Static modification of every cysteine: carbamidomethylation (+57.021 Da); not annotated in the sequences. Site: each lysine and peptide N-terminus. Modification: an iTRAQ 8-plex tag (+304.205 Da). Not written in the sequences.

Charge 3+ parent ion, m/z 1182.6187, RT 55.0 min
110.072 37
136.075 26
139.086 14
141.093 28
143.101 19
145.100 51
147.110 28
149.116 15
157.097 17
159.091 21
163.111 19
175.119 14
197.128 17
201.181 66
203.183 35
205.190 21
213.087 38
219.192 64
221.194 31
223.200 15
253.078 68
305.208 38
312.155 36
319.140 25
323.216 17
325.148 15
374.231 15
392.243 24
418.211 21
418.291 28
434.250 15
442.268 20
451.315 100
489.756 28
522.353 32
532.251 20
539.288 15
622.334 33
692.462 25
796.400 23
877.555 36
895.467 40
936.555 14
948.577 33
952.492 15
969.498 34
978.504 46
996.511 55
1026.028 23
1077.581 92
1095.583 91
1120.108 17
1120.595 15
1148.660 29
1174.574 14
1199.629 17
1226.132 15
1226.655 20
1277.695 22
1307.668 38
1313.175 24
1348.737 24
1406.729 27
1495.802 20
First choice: STESSVTVPDVPS(-18.01)IHDLFAEAEAGGAGLAK
Estimated confidence: 0.55
Other candidates: STESSVTVPDVPSIHD(-18.01)LFAEAEAGGAGLAK 0.30; something else 0.15
Measured neutral mass: 3544.834 Da
Assigned peaks (first sequence): 451.315: y1 | 1077.581: b8-H2O | 1095.583: b8 | 996.511: b7 | 978.504: b7-H2O | 895.467: b6 | 213.087: internal-PD | 1307.668: b10 | 110.072: Imm-H | 877.555: y7 | 312.155: internal-VPD | 969.498: b16++ | 948.577: y8 | 622.334: b3 | 522.353: y2 | 1148.660: y10 | 1406.729: b11 | 692.462: y4 | 392.243: b1 | 1348.737: y12 | 796.400: b5 | 1026.028: b17++ | 1277.695: y11 | 532.251: internal-PS(-18.01)IHD | 1495.802: y13 | 1120.108: y20++ | 1199.629: b20++ | 197.128: internal-VP | 1226.132: y22++

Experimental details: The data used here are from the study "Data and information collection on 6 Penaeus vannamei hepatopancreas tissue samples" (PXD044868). Sample origin: Penaeus vannamei. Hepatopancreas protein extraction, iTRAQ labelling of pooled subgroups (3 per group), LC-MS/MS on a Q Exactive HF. Protein cleavage by trypsin. Instrument for these spectra: Q Exactive HF.